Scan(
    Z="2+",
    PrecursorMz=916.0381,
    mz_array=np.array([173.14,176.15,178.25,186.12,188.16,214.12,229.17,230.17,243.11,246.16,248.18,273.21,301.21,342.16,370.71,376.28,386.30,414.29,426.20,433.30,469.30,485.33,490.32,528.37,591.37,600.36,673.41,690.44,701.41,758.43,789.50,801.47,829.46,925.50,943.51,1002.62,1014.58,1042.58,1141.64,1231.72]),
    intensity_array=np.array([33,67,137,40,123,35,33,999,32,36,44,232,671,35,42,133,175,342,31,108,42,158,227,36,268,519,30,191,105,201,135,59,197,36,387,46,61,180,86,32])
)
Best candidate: (tmt)-AIADTGANVVVTGGK(tmt)
Probability: 99%
Calculated mass: 1830.0617 Da | Precursor error: -0.0 ppm | Intensity explained: 90% | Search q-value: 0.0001 | Species: Homo sapiens | Precursor neutral mass: 1830.062 Da | Residues whose order the peaks leave open: none
Labelled peaks: 186.12: NV-CO internal, 214.12: NV internal, 230.17: whole tag, 243.11: GAN internal, 273.21: a1, 301.21: b1, 376.28: y1, 386.30: a2, 414.29: b2, 433.30: y2, 485.33: b3, 490.32: y3, 591.37: y4, 600.36: b4, 673.41: y5-NH3, 690.44: y5, 701.41: b5, 758.43: b6, 789.50: y6, 801.47: a7, 829.46: b7, 925.50: b8-H2O, 943.51: b8, 1002.62: y8, 1014.58: a9, 1042.58: b9, 1141.64: b10, 1231.72: y11

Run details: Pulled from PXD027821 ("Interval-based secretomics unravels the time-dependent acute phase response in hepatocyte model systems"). Material from Homo sapiens was analysed. Sample details: material: secretome (cell culture supernatant). Peptides were produced with trypsin as the protease. Mass spectrometer: Q Exactive.